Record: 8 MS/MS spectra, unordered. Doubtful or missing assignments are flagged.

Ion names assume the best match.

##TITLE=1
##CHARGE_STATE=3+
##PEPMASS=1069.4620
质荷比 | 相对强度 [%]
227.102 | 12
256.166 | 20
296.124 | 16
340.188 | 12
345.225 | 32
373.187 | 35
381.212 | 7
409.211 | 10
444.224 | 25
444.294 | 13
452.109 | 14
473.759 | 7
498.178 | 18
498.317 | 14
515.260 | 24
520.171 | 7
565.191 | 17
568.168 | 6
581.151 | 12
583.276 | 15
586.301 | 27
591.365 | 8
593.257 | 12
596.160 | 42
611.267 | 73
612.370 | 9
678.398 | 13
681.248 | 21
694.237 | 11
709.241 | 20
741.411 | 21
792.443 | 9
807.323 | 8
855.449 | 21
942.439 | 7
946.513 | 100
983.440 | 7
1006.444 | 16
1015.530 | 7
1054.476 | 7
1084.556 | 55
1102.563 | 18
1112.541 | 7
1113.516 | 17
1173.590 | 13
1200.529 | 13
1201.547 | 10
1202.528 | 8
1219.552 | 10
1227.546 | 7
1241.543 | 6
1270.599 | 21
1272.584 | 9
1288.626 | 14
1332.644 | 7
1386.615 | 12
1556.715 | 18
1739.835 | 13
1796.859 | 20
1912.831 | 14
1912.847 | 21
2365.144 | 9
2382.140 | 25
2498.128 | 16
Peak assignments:
ion	m/z
y3 +GLR	345.225
y4 +V	444.294
y5 +F	591.365
y6 +S	678.398
y7 +N	792.443
y9 +PG	946.513
y9^2+	473.759
y10 +S[Phospho]	1113.516
y11 +S	1200.529
y13 +DA	1386.615
y15 +GL	1556.715
y19	1912.847
y25	2498.128
b5	596.160
b6 +I	709.241
y10-98	1015.530
y11-98	1102.563
y12-98	1173.590
y13-98	1288.626
b5-98	498.178
b6-98	611.267
b9-98	983.440
b10-98	1054.476
a5	568.168
a6	681.248
int. PE	227.102
int. PEI	340.188
int. PFQ	373.187
int. PFQA	444.224
int. PFQAA	515.260
int. PFQAAA	586.301
ID: SDS[Phospho]PEIPFQAAAGPSDGLDASS[Phospho]PGNSFVGLR, fair; S[Phospho]DSPEIPFQAAAGPSDGLDASS[Phospho]PGNSFVGLR, speculative
The site of the modification is ambiguous.

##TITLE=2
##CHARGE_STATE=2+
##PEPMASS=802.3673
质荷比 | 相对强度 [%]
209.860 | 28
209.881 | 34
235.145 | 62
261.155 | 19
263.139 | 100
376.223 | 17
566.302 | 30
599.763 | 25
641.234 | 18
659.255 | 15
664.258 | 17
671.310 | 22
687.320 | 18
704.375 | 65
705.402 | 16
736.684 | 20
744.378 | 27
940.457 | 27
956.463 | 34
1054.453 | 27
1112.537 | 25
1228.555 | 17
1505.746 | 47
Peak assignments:
ion	m/z
y2 +NK	261.155
y5 +PAH	566.302
y9	1054.453
y12^2+ +ISS	671.310
b2 +VY	263.139
b3 +I	376.223
y9-98	956.463
b9-98	940.457
a2	235.145
ID: VYISSPHSS[Phospho]PAHNK, fair; VYISSPHS[Phospho]SPAHNK, speculative
The site of the modification is ambiguous.

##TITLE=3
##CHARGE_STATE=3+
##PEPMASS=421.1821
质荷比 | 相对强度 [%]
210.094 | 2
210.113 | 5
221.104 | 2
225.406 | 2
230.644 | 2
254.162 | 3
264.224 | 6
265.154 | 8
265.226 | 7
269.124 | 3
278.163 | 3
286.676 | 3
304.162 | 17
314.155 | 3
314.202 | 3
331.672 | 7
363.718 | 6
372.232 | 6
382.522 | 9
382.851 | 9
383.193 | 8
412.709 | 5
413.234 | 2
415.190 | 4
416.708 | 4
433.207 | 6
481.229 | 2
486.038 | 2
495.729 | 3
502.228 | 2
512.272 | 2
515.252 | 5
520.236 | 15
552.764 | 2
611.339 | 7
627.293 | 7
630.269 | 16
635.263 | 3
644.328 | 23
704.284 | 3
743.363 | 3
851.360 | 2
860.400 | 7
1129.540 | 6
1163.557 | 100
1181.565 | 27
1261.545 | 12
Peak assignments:
ion	m/z
y2 +ER	304.162
y3 +E	433.207
y4 +S	520.236
y5 +D	635.263
b3^2+ +RRF	230.644
y3-18	415.190
y4-18	502.228
y6-98	704.284
y7-98	851.360
b4-98^2+	265.154
b5-98	644.328
b7-98	860.400
ID: RRFS[Phospho]DSEER, firm
Modified residues: phosphorylation on S4

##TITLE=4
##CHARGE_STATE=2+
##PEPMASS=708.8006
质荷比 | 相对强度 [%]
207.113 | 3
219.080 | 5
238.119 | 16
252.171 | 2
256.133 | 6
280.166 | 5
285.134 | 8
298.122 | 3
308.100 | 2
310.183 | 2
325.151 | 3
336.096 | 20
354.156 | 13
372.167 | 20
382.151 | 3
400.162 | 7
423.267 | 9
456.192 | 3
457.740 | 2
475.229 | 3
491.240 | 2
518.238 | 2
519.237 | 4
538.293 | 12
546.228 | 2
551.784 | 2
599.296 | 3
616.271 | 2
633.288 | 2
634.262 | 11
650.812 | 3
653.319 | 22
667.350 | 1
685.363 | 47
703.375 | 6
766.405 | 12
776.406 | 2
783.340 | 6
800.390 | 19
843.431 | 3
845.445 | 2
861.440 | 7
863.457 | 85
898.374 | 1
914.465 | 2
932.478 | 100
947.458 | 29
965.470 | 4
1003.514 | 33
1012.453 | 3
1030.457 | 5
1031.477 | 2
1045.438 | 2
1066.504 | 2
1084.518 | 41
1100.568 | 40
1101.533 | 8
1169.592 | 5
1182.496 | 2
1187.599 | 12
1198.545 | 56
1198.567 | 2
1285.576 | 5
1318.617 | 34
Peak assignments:
ion	m/z
y7	783.340
y8 +D	898.374
y9 +F	1045.438
y10 +H	1182.496
b3 +SFH	372.167
b4 +F	519.237
b5 +D	634.262
y5-98	475.229
y7-98	685.363
y8-98	800.390
y9-98	947.458
y10-98	1084.518
b3-18	354.156
a2	207.113
a4	491.240
int. HFD	400.162
ID: SFHFDPLS[Phospho]SGSR, tentative; SFHFDPLSS[Phospho]GSR, speculative; SFHFDPLSSGS[Phospho]R, speculative
The site of the modification is ambiguous.

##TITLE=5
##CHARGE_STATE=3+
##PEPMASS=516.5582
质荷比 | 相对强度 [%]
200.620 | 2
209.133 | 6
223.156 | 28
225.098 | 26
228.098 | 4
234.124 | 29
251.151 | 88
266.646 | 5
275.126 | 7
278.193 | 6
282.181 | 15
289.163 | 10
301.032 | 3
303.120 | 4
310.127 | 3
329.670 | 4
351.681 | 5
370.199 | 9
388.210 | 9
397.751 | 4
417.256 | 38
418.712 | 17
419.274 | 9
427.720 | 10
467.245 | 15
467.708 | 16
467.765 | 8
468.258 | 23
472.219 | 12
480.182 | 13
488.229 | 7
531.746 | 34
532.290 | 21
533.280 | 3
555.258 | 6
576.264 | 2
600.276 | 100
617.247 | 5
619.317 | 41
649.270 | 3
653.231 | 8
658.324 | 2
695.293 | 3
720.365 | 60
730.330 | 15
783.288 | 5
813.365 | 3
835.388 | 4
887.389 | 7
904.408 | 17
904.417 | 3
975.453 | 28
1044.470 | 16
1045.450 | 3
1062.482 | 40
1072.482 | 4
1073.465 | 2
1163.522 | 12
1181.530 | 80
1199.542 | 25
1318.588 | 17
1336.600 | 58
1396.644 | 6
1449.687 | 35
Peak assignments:
ion	m/z
y2 +NR	289.163
y3 +K	417.256
y3^2+	209.133
y4 +D	532.290
y4^2+	266.646
y5 +S	619.317
y6 +T	720.365
y7 +D	835.388
y11^2+	649.270
b2 +LH	251.151
b3 +H	388.210
y3-17^2+	200.620
y6-18^2+	351.681
y8-98	904.408
y9-98	975.453
y9-98^2+	488.229
y10-98	1062.482
y10-98^2+	531.746
y11-98	1199.542
y11-98^2+	600.276
y12-98	1336.600
b3-18	370.199
b7-98	730.330
a2	223.156
int. HS	225.098
int. HH	275.126
ID: LHHSAS[Phospho]DTSDKNR, firm
Modified residues: phosphorylation on S6

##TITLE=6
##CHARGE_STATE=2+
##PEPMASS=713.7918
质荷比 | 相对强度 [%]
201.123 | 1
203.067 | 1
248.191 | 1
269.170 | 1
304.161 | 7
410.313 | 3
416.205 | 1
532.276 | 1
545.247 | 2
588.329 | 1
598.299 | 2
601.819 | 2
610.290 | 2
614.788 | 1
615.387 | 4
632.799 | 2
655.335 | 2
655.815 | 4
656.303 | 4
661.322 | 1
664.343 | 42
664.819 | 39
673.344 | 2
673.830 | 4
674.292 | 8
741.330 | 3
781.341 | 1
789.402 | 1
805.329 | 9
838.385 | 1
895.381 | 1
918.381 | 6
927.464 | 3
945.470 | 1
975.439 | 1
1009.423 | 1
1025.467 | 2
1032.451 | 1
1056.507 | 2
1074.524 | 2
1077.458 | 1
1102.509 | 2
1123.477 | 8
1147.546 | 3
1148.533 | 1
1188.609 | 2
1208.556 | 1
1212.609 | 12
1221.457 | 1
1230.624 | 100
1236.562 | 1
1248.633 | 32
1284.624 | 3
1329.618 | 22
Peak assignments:
ion	m/z
y2 +ER	304.161
y4 +VE	532.276
y5 +E	661.322
y6 +K	789.402
ID: RS[Phospho]FS[Phospho]KEVEER, good
Modified residues: phosphorylation on S2 and phosphorylation on S4

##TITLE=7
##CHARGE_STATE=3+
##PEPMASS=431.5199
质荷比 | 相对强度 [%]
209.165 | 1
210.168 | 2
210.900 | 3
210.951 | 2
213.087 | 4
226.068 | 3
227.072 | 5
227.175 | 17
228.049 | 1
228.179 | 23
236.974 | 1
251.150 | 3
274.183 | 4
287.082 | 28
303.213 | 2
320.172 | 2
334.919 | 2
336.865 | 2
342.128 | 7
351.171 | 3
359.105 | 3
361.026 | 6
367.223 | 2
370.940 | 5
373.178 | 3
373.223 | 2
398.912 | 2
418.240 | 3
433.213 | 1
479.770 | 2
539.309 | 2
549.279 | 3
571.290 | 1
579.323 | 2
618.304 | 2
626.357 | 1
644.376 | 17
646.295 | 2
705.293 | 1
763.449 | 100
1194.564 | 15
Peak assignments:
ion	m/z
y2 +RK	303.213
y3 +D	418.240
y4 +M	549.279
b3 +RSE	373.178
y5-98	618.304
b6-98	646.295
ID: RSEGFS[Phospho]MDRK, good
Modified residues: phosphorylation on S6

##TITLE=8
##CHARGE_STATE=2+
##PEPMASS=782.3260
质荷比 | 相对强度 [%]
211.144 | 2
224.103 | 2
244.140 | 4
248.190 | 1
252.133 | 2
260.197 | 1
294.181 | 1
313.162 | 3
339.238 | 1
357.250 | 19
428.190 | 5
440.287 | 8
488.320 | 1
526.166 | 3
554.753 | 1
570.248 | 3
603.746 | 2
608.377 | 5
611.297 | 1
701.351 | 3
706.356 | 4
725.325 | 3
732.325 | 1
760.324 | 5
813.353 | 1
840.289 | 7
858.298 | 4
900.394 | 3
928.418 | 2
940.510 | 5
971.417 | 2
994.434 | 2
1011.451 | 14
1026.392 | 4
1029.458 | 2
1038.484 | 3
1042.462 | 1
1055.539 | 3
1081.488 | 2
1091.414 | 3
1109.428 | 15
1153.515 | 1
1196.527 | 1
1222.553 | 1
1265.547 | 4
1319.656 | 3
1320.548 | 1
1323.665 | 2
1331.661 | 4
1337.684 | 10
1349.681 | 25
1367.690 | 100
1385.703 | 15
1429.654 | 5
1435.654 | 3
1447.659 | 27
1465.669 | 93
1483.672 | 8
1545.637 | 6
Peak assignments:
ion	m/z
y2 +LK	260.197
y3 +P	357.250
y6 +PAT[Phospho]	706.356
y10	1038.484
y11 +D	1153.515
b2 +RS	244.140
b4 +S[Phospho]D	526.166
b8	858.298
b10 +PA	1026.392
y3-18	339.238
y4-98	440.287
y6-98	608.377
y10-98	940.510
y11-98	1055.539
b3-98	313.162
b4-98	428.190
b8-98	760.324
b8-18	840.289
b10-98	928.418
b11-98	1109.428
b12-98^2+	603.746
ID: RSS[Phospho]DTSGSPAT[Phospho]PLK, good; RS[Phospho]SDTSGSPAT[Phospho]PLK, speculative
The site of the modification is ambiguous.
Modified residues: phosphorylation on S3 and phosphorylation on T11

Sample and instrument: Origin (species): Homo sapiens. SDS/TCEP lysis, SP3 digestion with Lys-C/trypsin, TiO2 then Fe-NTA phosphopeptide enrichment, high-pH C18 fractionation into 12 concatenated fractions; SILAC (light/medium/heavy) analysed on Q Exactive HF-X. Proteins were cut into peptides with trypsin. Analysis was carried out on Q Exactive HF-X. These are deconvoluted peaks, so an ion of higher charge, the precursor included, can appear at its 1+ m/z.